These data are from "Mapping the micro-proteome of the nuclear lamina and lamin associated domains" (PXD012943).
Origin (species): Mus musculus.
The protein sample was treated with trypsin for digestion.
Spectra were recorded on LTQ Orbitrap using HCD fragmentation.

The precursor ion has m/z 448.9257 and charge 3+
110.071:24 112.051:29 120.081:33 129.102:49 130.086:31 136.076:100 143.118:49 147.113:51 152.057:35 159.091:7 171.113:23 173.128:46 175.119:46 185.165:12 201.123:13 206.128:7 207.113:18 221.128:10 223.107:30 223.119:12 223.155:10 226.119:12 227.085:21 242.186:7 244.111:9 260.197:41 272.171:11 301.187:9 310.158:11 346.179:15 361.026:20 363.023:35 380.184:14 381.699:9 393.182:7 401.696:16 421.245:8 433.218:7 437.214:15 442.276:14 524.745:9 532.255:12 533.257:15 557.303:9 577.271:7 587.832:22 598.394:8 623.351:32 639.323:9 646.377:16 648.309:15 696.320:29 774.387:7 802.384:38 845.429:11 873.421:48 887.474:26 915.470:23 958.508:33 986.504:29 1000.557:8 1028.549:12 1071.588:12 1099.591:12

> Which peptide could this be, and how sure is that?
VAYQREPQILK
Probability correct: 0.99

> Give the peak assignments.
y1 at 147.11, y2 at 260.20, y5 at 598.39, y7^2 at 442.28, y9^2 at 587.83, y10^2 at 623.35, b2 at 171.11, y1-H2O at 129.10, y1-NH3 at 130.09, y2-H2O at 242.19, a2 at 143.12, internal YQRE at 577.27, imm(Y) at 136.08

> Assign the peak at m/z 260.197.
m/z 260.197 is y2: the last 2 residues (LK), charge 1+.

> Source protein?
Nucleolar protein 6 (Nol6, Q8R5K4), residues 803 to 813.